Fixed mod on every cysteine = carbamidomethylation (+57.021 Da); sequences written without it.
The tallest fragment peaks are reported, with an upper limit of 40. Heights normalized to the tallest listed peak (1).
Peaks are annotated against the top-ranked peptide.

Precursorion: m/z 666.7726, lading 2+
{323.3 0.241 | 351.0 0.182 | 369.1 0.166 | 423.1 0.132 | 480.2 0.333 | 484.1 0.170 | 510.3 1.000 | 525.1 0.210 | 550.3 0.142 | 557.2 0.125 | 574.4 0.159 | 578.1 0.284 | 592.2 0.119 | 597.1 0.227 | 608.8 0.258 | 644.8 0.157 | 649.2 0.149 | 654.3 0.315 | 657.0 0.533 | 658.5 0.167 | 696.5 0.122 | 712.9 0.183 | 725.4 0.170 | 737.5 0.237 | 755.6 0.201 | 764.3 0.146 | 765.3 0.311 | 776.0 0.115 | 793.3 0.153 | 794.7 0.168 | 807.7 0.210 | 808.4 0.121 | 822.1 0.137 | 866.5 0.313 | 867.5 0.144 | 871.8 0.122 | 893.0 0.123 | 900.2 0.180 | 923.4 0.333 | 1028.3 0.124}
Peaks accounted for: 369.1 is b4-H3PO4 or y6(2+), 423.1 is y3, 510.3 is y4, 725.4 is b7-H3PO4, 737.5 is y6, 866.5 is y7, 867.5 is y7 isotope
Candidate: EGS(+79.97)IEVQSEM(+15.99)K, probability 99%
Modifications: phosphorylation on S3 and oxidation on M10; Elemental formula: C50H86N13O25PS; Precursor mass error: -0.7 ppm; Cleavages seen: 4 of 10; Observed mass: 1331.531 Da

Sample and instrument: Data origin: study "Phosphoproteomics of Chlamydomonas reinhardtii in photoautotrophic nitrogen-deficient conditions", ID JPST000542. Recorded for this sample: organism: Chlamydomonas reinhardtii; material: cells; genotype: wild type; medium: photoautotrophic, nitrogen-deficient, air with 5% CO2. Peptides were produced with trypsin as the protease. For these measurements the instrument was LTQ Orbitrap. Fragments were measured at unit resolution, so match them within 0.5 m/z.